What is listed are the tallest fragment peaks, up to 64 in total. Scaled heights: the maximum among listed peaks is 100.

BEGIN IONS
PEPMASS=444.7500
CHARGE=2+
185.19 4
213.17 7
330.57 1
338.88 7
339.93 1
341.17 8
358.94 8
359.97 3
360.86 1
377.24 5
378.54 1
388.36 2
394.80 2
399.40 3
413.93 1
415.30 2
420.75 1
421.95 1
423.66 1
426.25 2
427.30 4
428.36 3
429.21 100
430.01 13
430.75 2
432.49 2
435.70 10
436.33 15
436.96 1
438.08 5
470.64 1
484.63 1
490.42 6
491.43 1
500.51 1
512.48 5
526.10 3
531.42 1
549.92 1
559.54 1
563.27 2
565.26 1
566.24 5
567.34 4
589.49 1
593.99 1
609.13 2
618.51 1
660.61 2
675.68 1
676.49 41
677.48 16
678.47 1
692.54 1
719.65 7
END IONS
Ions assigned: 377.24 -> y3 +SDR, 490.42 -> y4 +L, 676.49 -> y5 +W, 338.88 -> y5++, 388.36 -> y6++ +V, 213.17 -> b2 +LV, 399.40 -> b3 +W, 512.48 -> b4 +L, 435.70 -> p-H2O++, 491.43 -> y4 13C, 677.48 -> y5 13C
Best match: LVWLSDR [highly likely, 95%]
Modifications: none
Formula: C41H65N11O11
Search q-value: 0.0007
Order taken from the database: S5-R7

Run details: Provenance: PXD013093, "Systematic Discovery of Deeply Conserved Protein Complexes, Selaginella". This one is from Selaginella moellendorffii. Experimental condition: run type: fraction series; material: green tissue; extract: native protein extract, size exclusion chromatography; fraction: SEC fraction 23. The peptides result from digestion with trypsin. Acquisition instrument: Orbitrap Fusion Lumos. Low-resolution MS/MS; allow 0.5 m/z on fragment masses.